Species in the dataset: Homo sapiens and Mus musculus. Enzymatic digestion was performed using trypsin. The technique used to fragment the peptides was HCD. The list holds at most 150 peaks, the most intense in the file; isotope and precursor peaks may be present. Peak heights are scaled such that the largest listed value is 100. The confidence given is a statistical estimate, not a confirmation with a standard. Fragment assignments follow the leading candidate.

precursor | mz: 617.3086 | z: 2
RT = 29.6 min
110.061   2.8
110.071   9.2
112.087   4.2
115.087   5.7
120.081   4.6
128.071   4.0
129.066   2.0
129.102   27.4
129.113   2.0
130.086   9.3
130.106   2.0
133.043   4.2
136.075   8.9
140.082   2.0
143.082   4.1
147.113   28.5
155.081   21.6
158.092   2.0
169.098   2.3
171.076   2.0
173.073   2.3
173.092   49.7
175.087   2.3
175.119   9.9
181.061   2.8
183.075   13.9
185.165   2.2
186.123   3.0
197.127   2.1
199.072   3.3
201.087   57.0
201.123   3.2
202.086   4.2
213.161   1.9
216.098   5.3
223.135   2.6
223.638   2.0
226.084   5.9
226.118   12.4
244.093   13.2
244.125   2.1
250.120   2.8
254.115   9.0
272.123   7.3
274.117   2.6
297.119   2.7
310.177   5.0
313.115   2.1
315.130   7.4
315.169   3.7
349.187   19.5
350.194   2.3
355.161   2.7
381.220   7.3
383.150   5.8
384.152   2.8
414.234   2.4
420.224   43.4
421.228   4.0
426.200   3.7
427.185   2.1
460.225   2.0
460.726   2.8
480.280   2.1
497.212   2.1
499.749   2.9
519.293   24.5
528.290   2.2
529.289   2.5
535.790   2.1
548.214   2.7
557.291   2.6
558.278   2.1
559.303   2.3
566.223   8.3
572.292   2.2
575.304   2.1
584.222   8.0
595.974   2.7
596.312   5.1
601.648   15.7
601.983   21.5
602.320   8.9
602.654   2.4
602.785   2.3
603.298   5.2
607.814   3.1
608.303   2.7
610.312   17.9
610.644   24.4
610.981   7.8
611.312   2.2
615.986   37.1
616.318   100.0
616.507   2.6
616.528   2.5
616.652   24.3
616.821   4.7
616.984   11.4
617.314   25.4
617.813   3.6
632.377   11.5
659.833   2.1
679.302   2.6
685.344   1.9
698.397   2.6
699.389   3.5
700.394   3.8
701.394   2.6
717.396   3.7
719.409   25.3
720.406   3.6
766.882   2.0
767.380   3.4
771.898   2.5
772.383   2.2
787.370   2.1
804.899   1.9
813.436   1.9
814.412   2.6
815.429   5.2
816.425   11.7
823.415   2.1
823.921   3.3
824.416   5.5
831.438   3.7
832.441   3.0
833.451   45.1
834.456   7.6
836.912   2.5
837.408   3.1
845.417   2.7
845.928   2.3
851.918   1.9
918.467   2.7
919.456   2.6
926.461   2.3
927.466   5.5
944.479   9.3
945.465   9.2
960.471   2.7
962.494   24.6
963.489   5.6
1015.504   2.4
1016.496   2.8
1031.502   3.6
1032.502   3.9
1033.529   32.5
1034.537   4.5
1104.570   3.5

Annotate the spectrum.
| m/z | ion |
|---|---|
| 112.09 | immonium R-NH3 |
| 129.11 | immonium R |
| 158.09 | y1-NH3 |
| 173.09 | a2 |
| 175.12 | y1 |
| 183.08 | b2-H2O |
| 201.09 | b2 |
| 254.12 | b3-H2O |
| 272.12 | b3 |
| 383.15 | b4-H2O |
| 384.15 | b4-H2O isotope |
| 608.30 | p-H2O 2+ |
| 816.43 | y6-NH3 |
| 833.45 | y6 |
| 834.46 | y6 isotope |
| 944.48 | y7-H2O |
| 945.47 | y7-NH3 |
| 962.49 | y7 |
| 963.49 | y7 isotope |
| 1016.50 | y8-NH3 |
| 1033.53 | y8 |
| 1034.54 | y8 isotope |
| 1104.57 | y9 |

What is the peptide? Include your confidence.
1. EAAERAM[+15.9949]RQR [95%]

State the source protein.
DNA replication licensing factor MCM2 (MCM2, P49736, Homo sapiens), residues 111 to 120.

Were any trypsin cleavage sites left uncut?
2, C-terminal to R5 and R8.